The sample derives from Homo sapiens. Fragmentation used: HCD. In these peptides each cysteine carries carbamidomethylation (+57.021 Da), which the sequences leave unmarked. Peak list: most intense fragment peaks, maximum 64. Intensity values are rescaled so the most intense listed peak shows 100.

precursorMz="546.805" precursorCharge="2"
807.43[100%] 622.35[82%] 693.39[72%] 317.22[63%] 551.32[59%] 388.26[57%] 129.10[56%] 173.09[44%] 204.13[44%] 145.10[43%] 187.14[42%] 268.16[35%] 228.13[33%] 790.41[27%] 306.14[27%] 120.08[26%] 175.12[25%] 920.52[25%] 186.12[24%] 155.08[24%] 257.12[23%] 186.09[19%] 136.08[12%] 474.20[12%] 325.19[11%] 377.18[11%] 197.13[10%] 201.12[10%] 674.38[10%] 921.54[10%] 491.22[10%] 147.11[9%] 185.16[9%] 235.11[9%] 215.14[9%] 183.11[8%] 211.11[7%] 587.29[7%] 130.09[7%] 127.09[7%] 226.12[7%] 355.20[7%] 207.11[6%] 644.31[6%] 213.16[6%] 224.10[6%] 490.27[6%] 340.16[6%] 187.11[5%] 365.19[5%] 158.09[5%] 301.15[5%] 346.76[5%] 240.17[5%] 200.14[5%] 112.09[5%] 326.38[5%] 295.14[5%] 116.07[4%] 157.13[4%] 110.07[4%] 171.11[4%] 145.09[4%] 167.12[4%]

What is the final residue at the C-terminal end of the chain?
It is lysine (K).

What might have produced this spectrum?
- ATINAAYALGK, probability 0.99

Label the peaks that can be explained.
ion	m/z
y1	147.11
y2	204.13
y3	317.22
y4	388.26
y5	551.32
y6	622.35
y7	693.39
y8	807.43
y9	920.52
b2	173.09
y1-H2O	129.10
y1-NH3	130.09
y2-H2O	186.12
y2-NH3	187.11
y8-NH3	790.41
b2-H2O	155.08
b3-H2O	268.16
a2	145.10
internal NA-CO	158.09
internal LG	171.11
internal NA	186.09
internal TI-CO	187.14
internal TI-H2O	197.13
internal IN-CO	200.14
internal AY-CO	207.11
internal TI	215.14
internal IN	228.13
internal AY	235.11
internal NAA	257.12
internal AAY	306.14
internal AAYA	377.18
immonium Y	136.08